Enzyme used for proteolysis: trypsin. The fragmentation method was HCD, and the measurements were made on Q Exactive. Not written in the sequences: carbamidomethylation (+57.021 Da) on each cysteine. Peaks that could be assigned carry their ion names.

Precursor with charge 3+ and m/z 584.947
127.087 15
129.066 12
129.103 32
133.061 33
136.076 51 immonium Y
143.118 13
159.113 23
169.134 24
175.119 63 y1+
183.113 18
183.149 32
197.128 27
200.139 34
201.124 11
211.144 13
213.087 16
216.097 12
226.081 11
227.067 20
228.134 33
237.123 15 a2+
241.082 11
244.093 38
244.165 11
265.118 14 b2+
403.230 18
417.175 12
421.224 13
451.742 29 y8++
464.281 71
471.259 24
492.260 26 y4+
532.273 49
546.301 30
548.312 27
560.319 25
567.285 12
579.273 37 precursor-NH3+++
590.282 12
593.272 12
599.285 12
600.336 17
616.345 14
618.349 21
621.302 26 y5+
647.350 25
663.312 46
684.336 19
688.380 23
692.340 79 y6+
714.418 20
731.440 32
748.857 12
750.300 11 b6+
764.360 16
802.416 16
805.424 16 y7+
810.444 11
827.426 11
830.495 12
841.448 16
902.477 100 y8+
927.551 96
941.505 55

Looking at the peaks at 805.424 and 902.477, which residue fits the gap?
Difference 97.053, in line with proline (P) (residue mass 97.053).

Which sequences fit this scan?
YTQDNQTPIAEMSVR
Est. probability: 99%

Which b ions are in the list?
b2 and b6.

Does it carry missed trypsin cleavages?
None.